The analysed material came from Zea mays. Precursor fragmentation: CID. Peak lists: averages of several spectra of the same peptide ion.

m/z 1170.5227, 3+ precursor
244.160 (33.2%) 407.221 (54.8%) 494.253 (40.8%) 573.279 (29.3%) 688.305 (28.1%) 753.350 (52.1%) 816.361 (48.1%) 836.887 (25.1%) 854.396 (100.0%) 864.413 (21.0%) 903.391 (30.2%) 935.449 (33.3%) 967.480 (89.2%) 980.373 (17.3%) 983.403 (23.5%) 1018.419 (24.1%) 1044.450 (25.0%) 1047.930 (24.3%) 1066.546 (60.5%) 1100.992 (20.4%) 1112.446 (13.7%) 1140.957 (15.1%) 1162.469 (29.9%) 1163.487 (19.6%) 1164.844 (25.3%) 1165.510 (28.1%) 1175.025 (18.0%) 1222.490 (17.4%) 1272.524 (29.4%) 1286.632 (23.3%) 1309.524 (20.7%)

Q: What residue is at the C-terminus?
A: Lysine, written K.

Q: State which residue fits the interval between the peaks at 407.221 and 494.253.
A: Observed 87.032, residue mass 87.032, matched to serine (S).

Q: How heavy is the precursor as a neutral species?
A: 3508.546 Da, where the mass equals 3 times (m/z − 1.00728).

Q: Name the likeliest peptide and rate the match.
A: {"IESGSVDQSDGSFLDDGQQEEGYVLTC(cam)VSYPK": 0.99}

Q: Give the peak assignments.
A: y2 +PK (244.16), y3 +Y (407.22), y4 +S (494.25), y6 +C(cam)V (753.35), y7 +T (854.40), y8 +L (967.48), y9 +V (1066.55), y11 +GY (1286.63), y14++ +QEE (836.89), y18++ (1044.45), y19++ +L (1100.99), b6 (573.28), b7 +D (688.31), b8 +Q (816.36), b9 +S (903.39), b10 +D (1018.42), b12 +GS (1162.47), b13 +F (1309.52), y20-H2O++ (1165.51), b12 iso1 (1163.49)